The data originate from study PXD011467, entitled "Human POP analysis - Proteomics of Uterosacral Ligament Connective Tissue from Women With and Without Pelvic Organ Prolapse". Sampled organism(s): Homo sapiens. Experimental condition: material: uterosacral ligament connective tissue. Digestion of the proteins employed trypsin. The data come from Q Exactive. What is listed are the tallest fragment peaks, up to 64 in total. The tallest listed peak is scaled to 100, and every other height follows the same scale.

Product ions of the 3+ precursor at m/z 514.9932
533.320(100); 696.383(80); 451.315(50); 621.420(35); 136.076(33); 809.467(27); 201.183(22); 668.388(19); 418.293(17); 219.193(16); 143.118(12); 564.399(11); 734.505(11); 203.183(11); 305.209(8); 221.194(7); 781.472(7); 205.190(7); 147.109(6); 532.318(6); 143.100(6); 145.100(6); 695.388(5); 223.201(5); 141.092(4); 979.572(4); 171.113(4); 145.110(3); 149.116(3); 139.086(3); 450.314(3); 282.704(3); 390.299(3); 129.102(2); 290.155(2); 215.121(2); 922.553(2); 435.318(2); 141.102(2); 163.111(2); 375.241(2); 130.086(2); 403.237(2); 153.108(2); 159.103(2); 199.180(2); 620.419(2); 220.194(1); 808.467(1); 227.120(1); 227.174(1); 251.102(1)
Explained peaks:
451.32 → y1
564.40 → y2
282.70 → y2++
621.42 → y3
734.51 → y4
418.29 → b1
533.32 → b2
696.38 → b3
809.47 → b4
922.55 → b5
979.57 → b6
390.30 → a1
668.39 → a3
781.47 → a4
143.12 → int. LG-CO
171.11 → int. LG
199.18 → int. IL-CO
227.17 → int. IL
136.08 → immonium Y
305.21 → whole tag
Leading candidate: [+304.2054]-LDYILGLK[+304.2054]
Confidence: 0.99
Formula: C59[13C]14H123N15[15N]2O18
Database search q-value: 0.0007
Protein: Small ribosomal subunit protein uS4 (RPS9, P46781)
Residues: 94-101
Organism: Homo sapiens
Neutral mass: 1541.958 Da
Residues the ladder does not order: none